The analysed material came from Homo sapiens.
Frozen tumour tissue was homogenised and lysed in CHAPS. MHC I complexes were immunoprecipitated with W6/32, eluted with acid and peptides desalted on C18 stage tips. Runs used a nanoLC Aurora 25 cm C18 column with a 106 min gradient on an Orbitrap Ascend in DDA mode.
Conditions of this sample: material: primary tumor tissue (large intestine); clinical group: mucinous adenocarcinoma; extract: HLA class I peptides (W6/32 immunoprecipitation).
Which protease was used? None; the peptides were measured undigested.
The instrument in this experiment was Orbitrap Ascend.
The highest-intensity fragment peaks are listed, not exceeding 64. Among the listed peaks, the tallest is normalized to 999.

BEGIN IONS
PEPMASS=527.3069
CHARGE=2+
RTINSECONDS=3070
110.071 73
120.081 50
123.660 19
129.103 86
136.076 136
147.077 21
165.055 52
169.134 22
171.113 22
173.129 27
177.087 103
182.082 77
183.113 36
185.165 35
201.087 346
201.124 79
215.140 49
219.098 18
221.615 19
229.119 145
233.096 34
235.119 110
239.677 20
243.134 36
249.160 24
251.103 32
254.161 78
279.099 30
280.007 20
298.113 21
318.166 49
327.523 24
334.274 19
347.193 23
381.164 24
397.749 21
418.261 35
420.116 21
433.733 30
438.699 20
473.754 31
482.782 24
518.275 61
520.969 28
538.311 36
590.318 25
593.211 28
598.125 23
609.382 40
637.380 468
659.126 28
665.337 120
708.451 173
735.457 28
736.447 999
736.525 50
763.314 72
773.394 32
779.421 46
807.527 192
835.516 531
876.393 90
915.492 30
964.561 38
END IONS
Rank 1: RPAGVGVVVEA (99%)
Molecular formula: C46H80N14O14
Calculated mass: 1052.5978 Da
Mass error: +1.3 ppm
Share of listed intensity explained: 58%
Bond coverage: 6 of 10
Protein: GTP cyclohydrolase 1 (GCH1, P30793)
Residues: 198-208
Taxon: Homo sapiens
What each peak is: b8 (736.45), b9 (835.52), b7 (637.38), y2-18 (201.09), a8 (708.45), internal VE (229.12), internal VE-28 (201.12), b2 (254.16), y3 (318.17), a7 (609.38), b10 (964.56), b6 (538.31), b9^2 (418.26), b10^2 (482.78), y2 (219.10)